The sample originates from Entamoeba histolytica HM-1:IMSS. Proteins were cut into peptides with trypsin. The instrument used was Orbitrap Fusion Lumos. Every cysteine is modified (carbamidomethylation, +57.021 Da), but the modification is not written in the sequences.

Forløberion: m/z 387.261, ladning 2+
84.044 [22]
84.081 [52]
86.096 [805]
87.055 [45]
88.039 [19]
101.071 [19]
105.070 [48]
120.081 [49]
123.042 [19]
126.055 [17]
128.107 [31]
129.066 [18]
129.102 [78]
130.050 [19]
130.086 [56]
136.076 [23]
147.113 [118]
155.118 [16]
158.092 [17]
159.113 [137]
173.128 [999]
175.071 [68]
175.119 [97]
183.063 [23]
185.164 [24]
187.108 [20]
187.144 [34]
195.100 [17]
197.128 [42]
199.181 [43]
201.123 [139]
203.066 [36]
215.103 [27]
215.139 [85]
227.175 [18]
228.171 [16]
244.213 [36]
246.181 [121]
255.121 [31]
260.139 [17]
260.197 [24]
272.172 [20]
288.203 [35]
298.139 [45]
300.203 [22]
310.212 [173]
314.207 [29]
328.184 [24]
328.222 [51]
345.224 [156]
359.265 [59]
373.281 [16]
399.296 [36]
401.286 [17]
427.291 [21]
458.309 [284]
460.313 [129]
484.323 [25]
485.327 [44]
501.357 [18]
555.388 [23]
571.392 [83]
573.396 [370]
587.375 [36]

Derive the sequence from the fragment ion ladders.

For precursor m/z 387.261 and charge 2+: neutral mass 772.507 Da.

The y series goes from the C-terminus, and its starting value is water plus a proton (19.018):
y1 147.113: +128.095 = K
y2 246.181: +99.068 = V
y3 359.265: +113.084 = L/I
y4 460.313: +101.048 = T
y5 573.396: +113.083 = L/I
Taking the last y ion from MH+ leaves 200.12 = maybe L/I + S, or T + V; order not shown

b series from the N-terminal end, starting value H+ (1.007):
b2 201.123: +200.116 = maybe L/I + S, or T + V; order not shown
b3 314.207: +113.084 = L/I

Putting the steps together: <200.116>LTLVK. This is not a full sequence. I and L are not distinguished.

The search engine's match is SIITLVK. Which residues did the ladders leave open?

SI weighs 200.116, for the gap of 200.116.
The peptide's calculated mass is 772.506 Da.

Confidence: high
Annotated peaks: 84.081 is imm. K-NH3, 86.096 is imm. L/I, 129.102 is y1-H2O+, 130.086 is y1-NH3+, 147.113 is y1+, 173.128 is a2+, 187.144 is internal-IT-CO, 197.128 is internal-IT-H2O, 199.181 is internal-II-CO, 201.123 is b2+, 215.139 is internal-IT, 227.175 is internal-II, 228.171 is y2-H2O+, 246.181 is y2+, 310.212 is internal-IIT-H2O, 314.207 is b3+, 328.222 is internal-IIT, 359.265 is y3+, 427.291 is internal-ITLV, 460.313 is y4+, 555.388 is y5-H2O+, 573.396 is y5+